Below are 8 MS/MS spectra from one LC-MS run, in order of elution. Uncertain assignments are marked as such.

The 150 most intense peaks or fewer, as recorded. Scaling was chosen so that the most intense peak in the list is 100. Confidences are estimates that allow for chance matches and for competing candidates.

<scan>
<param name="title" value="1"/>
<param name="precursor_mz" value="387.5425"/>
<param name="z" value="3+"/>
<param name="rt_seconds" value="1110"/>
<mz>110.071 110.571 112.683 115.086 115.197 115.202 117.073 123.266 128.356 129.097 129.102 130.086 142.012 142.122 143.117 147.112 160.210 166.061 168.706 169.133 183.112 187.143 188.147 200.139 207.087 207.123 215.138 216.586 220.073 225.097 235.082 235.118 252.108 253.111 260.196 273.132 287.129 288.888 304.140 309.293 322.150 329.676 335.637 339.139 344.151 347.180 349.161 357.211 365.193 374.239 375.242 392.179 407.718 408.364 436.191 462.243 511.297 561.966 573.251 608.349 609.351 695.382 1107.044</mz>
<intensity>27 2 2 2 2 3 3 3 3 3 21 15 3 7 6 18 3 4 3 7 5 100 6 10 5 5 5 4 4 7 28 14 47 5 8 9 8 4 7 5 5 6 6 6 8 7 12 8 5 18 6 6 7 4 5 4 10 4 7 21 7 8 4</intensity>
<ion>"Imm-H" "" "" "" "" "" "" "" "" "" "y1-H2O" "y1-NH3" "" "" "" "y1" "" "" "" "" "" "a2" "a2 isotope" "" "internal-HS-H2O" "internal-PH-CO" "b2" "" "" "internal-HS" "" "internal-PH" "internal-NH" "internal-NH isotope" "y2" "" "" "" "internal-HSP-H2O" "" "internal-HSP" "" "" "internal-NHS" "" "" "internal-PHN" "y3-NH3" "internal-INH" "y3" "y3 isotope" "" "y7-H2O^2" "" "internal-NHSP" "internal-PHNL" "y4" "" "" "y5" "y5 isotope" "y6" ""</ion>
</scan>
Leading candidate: TINHSPHNLK
Est. probability: 99%
Could also be: none close
Error: -3.6 ppm; Source protein: Divalent metal cation transporter MntH (mntH, A5FLF3); Residues: 469-478; Protein's organism: Flavobacterium johnsoniae; Measured neutral mass: 1159.606 Da

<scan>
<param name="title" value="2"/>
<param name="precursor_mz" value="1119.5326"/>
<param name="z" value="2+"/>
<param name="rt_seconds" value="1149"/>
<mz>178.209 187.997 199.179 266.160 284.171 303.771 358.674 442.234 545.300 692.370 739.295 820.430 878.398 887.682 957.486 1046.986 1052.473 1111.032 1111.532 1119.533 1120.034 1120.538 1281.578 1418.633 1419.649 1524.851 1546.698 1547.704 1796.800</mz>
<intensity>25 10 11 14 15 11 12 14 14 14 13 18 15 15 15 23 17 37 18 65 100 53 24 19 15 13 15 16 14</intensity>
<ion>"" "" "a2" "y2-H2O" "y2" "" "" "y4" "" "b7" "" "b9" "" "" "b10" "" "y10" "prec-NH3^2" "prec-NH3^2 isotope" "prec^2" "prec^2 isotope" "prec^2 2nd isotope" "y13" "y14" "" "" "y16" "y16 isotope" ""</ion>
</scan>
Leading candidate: ILAADAHGAHGTAHGESAEASHK
Est. probability: 90%
Could also be: none close
Error: -3.0 ppm; Source protein: Quinol:cytochrome C oxidoreductase (Fjoh_1639, A5FJE2); Residues: 40-62; Protein's organism: Flavobacterium johnsoniae; Measured neutral mass: 2237.051 Da

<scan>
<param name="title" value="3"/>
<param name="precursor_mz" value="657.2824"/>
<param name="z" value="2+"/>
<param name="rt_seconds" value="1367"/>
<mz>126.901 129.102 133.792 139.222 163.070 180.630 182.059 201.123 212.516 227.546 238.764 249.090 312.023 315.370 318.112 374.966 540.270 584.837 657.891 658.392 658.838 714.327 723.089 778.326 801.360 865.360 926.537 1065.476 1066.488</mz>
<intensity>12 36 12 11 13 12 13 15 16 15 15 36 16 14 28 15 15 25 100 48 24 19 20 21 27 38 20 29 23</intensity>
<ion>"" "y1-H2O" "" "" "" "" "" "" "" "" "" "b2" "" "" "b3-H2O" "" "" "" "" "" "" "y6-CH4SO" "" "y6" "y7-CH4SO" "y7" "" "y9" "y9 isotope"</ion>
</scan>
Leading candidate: TM(ox)SISPEEM(ox)EK
Est. probability: 90%
Could also be: none close
Error: -1.8 ppm; Source protein: Lipid A biosynthesis acyltransferase (Fjoh_4503, A5FBC6); Residues: 83-93; Protein's organism: Flavobacterium johnsoniae; Measured neutral mass: 1312.550 Da

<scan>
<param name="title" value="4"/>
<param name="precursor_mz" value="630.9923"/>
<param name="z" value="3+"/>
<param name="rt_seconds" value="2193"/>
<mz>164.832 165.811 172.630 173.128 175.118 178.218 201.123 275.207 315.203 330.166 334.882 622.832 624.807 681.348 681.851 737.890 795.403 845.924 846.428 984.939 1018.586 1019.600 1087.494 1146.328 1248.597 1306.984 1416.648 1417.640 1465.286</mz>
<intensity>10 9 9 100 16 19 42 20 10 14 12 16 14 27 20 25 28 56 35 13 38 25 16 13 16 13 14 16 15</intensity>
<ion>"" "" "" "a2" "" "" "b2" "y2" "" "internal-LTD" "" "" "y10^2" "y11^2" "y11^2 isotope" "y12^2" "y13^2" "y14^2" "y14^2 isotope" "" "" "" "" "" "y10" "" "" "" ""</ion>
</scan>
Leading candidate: SLTDILEIDERESDKK
Est. probability: 90%
Could also be: none close
Error: -1.7 ppm; Source protein: HTH OST-type domain-containing protein (Fjoh_2410, A5FH80); Residues: 232-247; Protein's organism: Flavobacterium johnsoniae; Measured neutral mass: 1889.955 Da

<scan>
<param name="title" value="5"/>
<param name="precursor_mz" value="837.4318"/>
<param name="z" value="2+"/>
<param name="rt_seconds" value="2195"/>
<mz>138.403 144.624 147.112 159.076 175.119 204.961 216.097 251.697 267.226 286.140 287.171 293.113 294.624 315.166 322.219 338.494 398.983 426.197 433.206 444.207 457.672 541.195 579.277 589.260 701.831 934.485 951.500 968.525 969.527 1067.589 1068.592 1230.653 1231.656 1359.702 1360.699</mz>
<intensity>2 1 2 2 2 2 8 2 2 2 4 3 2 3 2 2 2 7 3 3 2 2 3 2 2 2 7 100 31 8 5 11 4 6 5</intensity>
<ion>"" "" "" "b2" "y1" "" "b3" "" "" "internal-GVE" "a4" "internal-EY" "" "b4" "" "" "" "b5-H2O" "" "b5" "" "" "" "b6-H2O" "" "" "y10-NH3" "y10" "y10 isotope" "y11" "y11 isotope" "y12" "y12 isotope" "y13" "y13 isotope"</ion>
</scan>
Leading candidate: SAGVEYVPGNGINAGLR
Est. probability: 90%
Could also be: none close
Error: -2.5 ppm; Source protein: Uncharacterized protein (Fjoh_4052, A5FCL6); Residues: 42-58; Protein's organism: Flavobacterium johnsoniae; Measured neutral mass: 1672.849 Da

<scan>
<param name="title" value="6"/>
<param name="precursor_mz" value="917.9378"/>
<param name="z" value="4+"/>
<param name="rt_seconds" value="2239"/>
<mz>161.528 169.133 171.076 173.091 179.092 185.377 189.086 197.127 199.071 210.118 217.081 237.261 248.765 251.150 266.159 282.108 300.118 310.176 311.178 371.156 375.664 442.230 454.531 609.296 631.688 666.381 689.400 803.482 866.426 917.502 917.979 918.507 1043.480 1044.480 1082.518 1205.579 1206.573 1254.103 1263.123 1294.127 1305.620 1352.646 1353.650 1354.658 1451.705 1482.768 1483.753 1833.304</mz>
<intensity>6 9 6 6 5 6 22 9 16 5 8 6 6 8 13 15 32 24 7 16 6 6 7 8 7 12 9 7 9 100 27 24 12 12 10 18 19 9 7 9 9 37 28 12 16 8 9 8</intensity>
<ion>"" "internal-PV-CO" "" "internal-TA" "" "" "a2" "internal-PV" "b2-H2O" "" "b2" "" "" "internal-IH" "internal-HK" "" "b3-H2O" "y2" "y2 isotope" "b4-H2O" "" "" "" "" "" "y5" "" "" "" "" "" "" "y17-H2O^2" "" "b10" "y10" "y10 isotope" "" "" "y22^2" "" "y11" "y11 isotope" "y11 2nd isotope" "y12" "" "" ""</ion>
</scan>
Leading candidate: DTTAAEDIHKPVISSNYDM(ox)LVFGTEHDKLDYK
Est. probability: 60%
Could also be: none close
Measured neutral mass: 3667.722 Da

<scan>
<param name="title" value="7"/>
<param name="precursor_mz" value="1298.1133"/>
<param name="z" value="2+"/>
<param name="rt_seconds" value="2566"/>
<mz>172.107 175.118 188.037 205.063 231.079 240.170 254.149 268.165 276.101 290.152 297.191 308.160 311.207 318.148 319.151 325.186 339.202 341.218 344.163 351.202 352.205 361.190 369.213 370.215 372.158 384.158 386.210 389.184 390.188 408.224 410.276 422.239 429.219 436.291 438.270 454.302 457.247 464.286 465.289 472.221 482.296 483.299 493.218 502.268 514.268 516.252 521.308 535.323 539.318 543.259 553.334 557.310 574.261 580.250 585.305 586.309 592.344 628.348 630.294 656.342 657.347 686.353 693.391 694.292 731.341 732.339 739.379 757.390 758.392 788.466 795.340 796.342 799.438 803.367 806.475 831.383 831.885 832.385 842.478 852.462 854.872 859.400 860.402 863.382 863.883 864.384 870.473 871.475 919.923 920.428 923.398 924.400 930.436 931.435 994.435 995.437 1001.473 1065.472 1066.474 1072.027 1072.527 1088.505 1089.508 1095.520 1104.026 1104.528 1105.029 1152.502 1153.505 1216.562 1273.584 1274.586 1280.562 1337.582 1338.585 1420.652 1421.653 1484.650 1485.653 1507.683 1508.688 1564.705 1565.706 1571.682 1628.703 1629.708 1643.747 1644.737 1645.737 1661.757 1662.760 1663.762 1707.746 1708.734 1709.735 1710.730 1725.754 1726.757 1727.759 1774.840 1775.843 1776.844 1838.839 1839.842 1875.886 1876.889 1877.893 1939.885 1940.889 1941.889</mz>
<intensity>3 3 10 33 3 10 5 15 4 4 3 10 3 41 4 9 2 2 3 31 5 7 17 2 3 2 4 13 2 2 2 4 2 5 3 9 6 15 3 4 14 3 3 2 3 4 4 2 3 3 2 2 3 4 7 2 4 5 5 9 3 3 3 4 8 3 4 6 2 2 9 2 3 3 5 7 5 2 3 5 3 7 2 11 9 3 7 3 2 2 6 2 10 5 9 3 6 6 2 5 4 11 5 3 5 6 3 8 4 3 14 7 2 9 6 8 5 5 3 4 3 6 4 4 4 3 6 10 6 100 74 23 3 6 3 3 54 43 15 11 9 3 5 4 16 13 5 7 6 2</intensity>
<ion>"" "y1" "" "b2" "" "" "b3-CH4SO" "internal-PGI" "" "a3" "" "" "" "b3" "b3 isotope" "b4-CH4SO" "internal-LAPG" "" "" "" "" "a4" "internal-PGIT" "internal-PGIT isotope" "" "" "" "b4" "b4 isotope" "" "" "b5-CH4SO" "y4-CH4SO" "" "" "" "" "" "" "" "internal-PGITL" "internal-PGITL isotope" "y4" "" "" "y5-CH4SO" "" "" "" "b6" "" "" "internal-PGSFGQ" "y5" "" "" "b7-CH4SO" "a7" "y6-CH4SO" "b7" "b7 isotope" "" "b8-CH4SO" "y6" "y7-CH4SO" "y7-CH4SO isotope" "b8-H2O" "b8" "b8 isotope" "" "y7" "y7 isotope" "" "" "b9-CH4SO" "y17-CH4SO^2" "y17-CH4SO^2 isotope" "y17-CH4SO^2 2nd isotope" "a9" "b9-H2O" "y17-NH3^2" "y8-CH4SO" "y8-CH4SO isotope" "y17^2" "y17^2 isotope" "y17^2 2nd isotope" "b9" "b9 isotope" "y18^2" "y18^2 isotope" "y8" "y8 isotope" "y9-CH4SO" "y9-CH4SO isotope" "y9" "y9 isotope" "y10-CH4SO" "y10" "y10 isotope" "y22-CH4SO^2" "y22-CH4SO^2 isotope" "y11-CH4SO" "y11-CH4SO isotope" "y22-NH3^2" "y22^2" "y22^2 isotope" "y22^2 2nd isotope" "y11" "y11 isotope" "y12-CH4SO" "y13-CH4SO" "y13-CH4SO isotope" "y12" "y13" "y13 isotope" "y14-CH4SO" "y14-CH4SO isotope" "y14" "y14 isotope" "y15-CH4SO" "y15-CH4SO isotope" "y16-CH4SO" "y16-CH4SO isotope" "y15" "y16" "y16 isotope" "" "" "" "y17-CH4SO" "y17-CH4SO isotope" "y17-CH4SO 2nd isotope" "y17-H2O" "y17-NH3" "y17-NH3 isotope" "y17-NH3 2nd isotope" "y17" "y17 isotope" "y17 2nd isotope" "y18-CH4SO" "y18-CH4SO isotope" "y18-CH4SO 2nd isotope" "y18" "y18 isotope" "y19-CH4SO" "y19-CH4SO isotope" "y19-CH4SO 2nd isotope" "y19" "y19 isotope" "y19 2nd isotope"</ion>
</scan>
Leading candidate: GM(ox)LAPGITLPGSFGQSAAQTNSGNM(ox)R
Est. probability: 99%
Could also be: none close
Error: -3.7 ppm; Source protein: SusC-like TonB-dependent receptor (Fjoh_4814, A5FAF5); Residues: 764-789; Protein's organism: Flavobacterium johnsoniae; Measured neutral mass: 2594.212 Da

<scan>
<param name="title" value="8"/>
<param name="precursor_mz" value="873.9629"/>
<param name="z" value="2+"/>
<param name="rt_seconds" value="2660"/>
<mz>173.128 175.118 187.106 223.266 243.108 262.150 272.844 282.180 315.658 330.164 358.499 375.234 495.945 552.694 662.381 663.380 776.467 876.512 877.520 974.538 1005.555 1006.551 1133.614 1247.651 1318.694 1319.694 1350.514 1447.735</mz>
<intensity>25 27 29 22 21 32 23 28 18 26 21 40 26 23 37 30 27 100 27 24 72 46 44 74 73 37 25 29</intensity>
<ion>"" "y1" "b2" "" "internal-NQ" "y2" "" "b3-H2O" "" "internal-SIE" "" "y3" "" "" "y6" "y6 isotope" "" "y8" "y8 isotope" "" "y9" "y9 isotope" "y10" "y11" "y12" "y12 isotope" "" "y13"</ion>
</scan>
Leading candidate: VSIEANQETLSSILSR
Est. probability: 99%
Could also be: none close
Error: -2.7 ppm; Source protein: SusC-like TonB-dependent receptor (Fjoh_2894, A5FFV0); Residues: 84-99; Protein's organism: Flavobacterium johnsoniae; Measured neutral mass: 1745.911 Da

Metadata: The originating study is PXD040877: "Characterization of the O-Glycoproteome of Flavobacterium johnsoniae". The sample under study is from Flavobacterium johnsoniae UW101. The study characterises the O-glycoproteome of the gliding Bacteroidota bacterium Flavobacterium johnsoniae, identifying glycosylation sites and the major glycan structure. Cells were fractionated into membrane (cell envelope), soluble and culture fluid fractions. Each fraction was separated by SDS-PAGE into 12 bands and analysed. Sample conditions: strain: UW101; extract: SDS-PAGE gel bands, trypsin digest. The digest was prepared with trypsin. Data acquired on Orbitrap Fusion Lumos.